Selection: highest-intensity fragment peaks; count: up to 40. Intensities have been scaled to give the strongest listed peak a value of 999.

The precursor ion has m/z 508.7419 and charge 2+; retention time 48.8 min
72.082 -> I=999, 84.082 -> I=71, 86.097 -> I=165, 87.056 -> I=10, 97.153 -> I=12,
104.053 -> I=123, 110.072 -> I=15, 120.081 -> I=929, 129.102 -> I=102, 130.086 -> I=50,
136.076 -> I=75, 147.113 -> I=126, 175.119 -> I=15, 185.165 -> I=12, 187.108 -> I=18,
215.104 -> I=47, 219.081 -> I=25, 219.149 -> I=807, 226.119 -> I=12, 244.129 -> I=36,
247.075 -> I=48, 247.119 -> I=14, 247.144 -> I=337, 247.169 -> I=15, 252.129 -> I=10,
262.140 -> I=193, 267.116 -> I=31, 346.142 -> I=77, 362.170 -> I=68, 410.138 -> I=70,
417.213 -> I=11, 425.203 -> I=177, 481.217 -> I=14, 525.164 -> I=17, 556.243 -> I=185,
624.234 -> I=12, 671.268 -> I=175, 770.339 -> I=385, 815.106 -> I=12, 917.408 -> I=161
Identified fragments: y1 +K at 147.113 | y2 +D at 262.140 | y3 +Y at 425.203 | y4 +M at 556.243 | y5 +D at 671.268 | y6 +V at 770.339 | y7 +F at 917.408 | b2 +VF at 247.144 | y1-H2O at 129.102 | y1-NH3 at 130.086 | y2-H2O at 244.129 | a2 at 219.149 | internal VD-CO at 187.108 | internal VD at 215.104 | internal DM-CO at 219.081 | internal DM at 247.075 | internal VDM at 346.142 | internal FVD at 362.170 | internal DMY at 410.138 | internal DMYD at 525.164 | immonium V at 72.082 | immonium K-NH3 at 84.082 | immonium M at 104.053 | immonium F at 120.081 | immonium Y at 136.076
Likeliest peptide: VFVDMYDK (confidence 0.99)
Modifications: none
Elemental formula: C47H69N9O14S
Mass error: +0.8 ppm
Explained intensity: 94%
Bonds covered: 7 of 7
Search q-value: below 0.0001
Protein's organism: Paracoccus denitrificans

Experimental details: The specimen is from Paracoccus denitrificans PD1222. Recorded for this sample: strain: PD1222; material: cells; time: mid-exponential phase; extract: SDS lysate, tryptic peptides (SP3). Peptides were generated by digestion with trypsin. The mass spectrometer used for acquisition was Q Exactive.